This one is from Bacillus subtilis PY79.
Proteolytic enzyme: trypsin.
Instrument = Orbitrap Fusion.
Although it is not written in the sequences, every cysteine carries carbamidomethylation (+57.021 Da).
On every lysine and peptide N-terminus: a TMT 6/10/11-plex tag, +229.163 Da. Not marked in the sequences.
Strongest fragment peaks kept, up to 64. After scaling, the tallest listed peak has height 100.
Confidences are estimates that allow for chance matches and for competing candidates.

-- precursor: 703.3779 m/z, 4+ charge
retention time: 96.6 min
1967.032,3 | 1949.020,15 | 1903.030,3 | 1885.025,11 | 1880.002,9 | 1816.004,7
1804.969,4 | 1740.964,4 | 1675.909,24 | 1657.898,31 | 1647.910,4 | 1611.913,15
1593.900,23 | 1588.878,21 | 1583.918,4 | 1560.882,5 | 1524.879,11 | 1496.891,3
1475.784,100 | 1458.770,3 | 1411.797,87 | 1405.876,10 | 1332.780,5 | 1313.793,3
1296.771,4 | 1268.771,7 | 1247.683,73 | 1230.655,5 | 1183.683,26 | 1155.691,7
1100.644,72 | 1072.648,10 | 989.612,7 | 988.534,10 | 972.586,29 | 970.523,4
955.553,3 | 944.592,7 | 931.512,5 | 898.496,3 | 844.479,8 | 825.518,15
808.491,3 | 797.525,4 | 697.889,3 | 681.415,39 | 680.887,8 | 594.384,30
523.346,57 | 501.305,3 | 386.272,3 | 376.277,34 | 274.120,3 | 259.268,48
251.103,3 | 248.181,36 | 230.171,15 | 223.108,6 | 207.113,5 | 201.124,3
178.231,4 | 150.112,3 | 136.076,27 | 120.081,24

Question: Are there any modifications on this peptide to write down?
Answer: Yes, oxidation on M9.

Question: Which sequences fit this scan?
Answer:
* RPTGALFQM[Oxidation]IDLSFGSYSAFK | secure

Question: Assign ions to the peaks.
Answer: y1+ 376.277, y2+ 523.346, y3+ 594.384, y4+ 681.415, y5+ 844.479, y6+ 931.512, y7+ 988.534, b1+ 386.272, b6+ 825.518, b7+ 972.586, b8+ 1100.644, b9+ 1247.683, b10++ 680.887, b11+ 1475.784, b12+ 1588.878, b13+ 1675.909, b15+ 1880.002, b16+ 1967.032, y7-H2O+ 970.523, b6-NH3+ 808.491, b7-NH3+ 955.553, b9-CH4SO+ 1183.683, b9-NH3+ 1230.655, b10-CH4SO+ 1296.771, b11-CH4SO+ 1411.797, b11-NH3+ 1458.770, b12-CH4SO+ 1524.879, b13-CH4SO+ 1611.913, b13-H2O+ 1657.898, b14-H2O+ 1804.969, b15-CH4SO+ 1816.004, b16-CH4SO+ 1903.030, b16-H2O+ 1949.020, a6+ 797.525, a7+ 944.592, a8+ 1072.648, a12+ 1560.882, a13+ 1647.910, internal LS 201.124, internal SY-CO 223.108, internal SY 251.103, Imm-F 120.081, Imm-Y 136.076, intact tag 230.171

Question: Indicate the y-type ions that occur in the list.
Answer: y1, y2, y3, y4, y5, y6 and y7.

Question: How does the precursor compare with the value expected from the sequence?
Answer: The calculated m/z is 703.3792, so the error is -1.9 ppm.

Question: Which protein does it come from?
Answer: Probable superoxide dismutase [Fe] (sodF, O35023), residues 166 to 186.